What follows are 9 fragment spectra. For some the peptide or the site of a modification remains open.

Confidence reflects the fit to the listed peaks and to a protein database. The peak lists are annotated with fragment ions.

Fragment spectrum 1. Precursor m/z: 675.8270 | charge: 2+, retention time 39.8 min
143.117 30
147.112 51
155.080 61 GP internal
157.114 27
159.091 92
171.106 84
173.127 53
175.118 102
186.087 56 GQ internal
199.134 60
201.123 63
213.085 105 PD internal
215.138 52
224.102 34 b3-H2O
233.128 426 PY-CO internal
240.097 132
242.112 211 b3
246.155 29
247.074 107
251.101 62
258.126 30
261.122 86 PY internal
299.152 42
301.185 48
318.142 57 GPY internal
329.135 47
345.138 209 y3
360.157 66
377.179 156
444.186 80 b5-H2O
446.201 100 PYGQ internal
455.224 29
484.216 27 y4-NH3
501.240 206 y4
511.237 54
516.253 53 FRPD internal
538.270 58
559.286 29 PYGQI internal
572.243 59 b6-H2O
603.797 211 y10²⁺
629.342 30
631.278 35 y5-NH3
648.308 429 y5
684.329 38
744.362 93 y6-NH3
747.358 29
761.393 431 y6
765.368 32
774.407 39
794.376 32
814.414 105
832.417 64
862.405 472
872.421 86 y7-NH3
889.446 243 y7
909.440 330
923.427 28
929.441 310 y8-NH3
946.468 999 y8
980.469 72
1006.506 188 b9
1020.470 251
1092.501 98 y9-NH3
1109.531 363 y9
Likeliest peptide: SGPYGQIFRPDN (confidence 0.99)
Monoisotopic mass: 1349.6364 Da; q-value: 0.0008; Termini: one end was not made by the enzyme

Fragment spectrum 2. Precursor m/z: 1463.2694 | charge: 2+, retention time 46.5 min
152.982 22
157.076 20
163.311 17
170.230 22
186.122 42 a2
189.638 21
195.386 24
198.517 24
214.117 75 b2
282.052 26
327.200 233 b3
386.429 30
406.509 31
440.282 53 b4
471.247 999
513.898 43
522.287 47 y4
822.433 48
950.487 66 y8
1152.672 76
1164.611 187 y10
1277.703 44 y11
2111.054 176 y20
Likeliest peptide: NVLIFDLGGGTFDVSLLTIEEGIFEVK (confidence 0.90)
Monoisotopic mass: 2924.5423 Da

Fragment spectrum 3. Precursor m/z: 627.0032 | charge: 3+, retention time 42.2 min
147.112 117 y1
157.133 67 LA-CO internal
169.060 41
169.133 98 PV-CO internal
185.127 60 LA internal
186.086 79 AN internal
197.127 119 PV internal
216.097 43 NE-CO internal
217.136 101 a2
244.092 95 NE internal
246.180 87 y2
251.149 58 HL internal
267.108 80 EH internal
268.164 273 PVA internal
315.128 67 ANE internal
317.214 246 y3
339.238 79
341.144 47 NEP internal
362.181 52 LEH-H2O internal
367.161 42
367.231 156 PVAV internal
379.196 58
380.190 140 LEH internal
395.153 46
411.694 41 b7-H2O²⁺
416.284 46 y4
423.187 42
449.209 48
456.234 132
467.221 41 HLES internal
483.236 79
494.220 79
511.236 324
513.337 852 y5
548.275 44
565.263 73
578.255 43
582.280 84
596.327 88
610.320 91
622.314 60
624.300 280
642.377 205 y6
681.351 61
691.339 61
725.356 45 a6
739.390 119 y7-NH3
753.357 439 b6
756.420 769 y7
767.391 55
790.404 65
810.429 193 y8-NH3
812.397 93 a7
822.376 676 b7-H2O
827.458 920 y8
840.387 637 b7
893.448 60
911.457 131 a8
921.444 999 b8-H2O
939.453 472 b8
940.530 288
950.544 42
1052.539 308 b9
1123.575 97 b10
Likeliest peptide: MLEHLESVLANEPVAVK (confidence 0.99)
Monoisotopic mass: 1877.9921 Da; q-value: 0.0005; Termini: one end was not made by the enzyme

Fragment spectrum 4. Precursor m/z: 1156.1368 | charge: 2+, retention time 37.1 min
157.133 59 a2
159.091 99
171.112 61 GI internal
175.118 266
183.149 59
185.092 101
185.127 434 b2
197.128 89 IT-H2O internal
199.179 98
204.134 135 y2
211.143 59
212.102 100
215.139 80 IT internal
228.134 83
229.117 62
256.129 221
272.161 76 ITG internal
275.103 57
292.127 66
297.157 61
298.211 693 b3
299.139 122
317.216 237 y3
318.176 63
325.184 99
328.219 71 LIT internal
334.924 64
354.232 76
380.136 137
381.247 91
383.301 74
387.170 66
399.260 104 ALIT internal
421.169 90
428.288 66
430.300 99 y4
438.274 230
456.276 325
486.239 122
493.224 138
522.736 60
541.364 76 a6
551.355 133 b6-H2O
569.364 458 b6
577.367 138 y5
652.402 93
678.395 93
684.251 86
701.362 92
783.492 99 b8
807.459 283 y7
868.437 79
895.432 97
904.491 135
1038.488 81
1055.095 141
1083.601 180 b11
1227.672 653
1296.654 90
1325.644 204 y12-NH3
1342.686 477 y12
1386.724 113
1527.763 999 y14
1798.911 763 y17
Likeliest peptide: IALITGITGQDGSYLTEFLLGK via the M+1 peak (confidence 0.95)
Monoisotopic mass: 2309.2519 Da; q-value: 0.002

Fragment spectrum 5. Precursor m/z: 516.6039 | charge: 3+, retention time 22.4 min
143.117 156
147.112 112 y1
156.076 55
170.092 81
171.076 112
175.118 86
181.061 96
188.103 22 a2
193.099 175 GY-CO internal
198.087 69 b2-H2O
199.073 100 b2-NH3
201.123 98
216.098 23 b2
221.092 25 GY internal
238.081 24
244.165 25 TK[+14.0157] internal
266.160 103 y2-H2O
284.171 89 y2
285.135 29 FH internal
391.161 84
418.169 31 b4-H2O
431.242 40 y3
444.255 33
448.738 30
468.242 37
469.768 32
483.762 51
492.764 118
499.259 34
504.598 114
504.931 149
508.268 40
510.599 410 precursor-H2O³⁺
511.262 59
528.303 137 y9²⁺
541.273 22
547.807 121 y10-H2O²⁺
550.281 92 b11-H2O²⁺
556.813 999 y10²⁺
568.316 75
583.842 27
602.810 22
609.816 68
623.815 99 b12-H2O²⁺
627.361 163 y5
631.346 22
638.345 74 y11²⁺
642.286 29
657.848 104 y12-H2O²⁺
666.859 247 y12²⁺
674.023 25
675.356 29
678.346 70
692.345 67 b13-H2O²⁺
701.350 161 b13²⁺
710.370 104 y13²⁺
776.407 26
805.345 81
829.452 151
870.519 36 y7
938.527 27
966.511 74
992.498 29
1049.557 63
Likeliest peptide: QSGYGGQTK[+14.0157]PVFHK (confidence 0.90)
Monoisotopic mass: 1546.7892 Da; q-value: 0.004

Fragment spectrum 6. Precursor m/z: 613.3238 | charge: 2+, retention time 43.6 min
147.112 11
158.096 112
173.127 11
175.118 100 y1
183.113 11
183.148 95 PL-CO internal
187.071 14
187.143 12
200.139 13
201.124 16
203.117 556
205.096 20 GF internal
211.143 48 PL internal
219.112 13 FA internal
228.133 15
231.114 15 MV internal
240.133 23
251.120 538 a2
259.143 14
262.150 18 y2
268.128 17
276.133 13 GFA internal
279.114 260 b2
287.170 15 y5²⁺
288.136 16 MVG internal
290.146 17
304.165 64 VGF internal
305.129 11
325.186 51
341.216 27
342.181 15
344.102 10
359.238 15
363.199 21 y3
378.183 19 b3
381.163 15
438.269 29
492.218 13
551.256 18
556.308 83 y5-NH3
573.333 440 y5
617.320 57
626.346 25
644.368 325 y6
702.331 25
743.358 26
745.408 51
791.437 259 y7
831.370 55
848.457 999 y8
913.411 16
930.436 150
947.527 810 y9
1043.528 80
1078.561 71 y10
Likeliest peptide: FMVGFAPLTSR (confidence 0.99)
Monoisotopic mass: 1224.6325 Da; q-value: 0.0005; Termini: one end was not made by the enzyme

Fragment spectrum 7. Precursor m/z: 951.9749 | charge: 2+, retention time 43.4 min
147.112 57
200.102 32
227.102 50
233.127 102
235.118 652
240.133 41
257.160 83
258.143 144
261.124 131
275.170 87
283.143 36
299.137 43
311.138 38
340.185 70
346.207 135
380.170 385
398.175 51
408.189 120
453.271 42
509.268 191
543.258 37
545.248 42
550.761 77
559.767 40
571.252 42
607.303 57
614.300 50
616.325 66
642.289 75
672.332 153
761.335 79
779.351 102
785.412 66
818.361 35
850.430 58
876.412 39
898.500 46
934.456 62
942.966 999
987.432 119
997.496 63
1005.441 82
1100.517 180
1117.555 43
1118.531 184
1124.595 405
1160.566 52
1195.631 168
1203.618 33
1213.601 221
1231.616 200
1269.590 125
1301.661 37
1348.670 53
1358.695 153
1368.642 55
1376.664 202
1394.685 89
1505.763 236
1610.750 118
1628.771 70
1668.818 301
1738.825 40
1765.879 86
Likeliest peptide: none found

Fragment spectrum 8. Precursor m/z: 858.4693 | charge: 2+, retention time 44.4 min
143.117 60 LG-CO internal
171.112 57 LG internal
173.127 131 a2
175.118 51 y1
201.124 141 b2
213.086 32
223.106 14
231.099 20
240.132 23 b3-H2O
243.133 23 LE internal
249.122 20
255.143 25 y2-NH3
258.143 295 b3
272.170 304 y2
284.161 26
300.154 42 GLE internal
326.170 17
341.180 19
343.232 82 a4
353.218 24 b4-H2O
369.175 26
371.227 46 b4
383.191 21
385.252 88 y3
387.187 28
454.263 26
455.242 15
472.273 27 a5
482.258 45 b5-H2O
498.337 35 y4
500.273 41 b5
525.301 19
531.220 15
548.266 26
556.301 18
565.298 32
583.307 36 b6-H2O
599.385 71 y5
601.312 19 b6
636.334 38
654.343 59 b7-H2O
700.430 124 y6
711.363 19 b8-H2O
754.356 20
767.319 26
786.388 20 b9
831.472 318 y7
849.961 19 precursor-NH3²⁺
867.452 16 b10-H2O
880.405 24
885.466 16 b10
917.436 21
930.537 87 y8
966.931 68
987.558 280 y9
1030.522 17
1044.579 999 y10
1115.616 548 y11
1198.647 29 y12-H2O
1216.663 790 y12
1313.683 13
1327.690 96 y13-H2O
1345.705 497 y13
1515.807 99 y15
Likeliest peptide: SLGLETAGGVMTTLIPR (confidence 0.99)
Monoisotopic mass: 1714.9288 Da; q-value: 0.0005; Termini: one end was not made by the enzyme

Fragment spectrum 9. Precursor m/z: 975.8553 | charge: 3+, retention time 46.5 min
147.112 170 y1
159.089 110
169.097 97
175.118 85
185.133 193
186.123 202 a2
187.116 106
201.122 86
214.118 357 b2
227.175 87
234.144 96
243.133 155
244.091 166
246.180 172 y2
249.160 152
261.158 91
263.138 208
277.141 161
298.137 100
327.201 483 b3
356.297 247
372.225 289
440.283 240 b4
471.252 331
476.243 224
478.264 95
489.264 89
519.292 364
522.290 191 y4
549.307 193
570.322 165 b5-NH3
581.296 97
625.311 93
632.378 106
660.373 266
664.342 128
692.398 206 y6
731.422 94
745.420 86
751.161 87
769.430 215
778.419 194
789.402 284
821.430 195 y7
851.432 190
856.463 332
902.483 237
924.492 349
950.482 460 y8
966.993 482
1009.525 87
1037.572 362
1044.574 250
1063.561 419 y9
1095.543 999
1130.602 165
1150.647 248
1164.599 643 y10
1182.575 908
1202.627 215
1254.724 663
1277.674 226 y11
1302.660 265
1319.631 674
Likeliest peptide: NVLIFDLGGGTFDVSLLTIEEGIFEVK (confidence 0.90)
Monoisotopic mass: 2924.5423 Da

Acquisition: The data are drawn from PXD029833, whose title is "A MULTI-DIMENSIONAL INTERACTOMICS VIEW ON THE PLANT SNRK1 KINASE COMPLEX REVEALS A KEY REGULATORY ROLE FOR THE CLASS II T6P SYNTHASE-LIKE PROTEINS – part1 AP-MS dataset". The origin of the sample is Arabidopsis thaliana. The study maps the protein interaction landscape of the plant SnRK1 kinase complex in Arabidopsis. This part holds affinity purification–mass spectrometry runs of GSrhino-tagged SnRK1 subunits and interactors, expressed in cell cultures or seedlings, with some experiments using DSP cross-linking or digitonin. GSrhino tag affinity purification on IgG magnetic beads from total protein extracts (some with DSP cross-linking or digitonin, or TAP), on-bead or in-solution Trypsin/Lys-C digestion, label-free LC-MS/MS on LTQ Orbitrap Velos or Q Exactive. Cleaved with trypsin.